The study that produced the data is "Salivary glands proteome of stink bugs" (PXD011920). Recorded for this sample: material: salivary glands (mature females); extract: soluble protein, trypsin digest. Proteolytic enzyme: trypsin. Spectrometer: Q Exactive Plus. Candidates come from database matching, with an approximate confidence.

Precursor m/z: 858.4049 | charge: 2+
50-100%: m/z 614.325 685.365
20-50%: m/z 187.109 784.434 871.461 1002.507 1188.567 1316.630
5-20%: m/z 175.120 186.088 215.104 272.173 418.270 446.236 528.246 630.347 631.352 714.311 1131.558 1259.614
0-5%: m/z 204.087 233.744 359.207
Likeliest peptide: DVGQGAGEMSVAPASSRP
Match confidence: 99%
Chemical formula: C69H114N22O27S; Backbone bonds with an ion: 13 of 17
Assigned peaks: 272.173 y2 | 359.207 y3 | 446.236 y4 | 614.325 y6 | 685.365 y7 | 784.434 y8 | 871.461 y9 | 1002.507 y10 | 1131.558 y11 | 1188.567 y12 | 1259.614 y13 | 1316.630 y14 | 215.104 b2 | 528.246 b6 | 714.311 b8 | 187.109 a2 | 186.088 internal GQ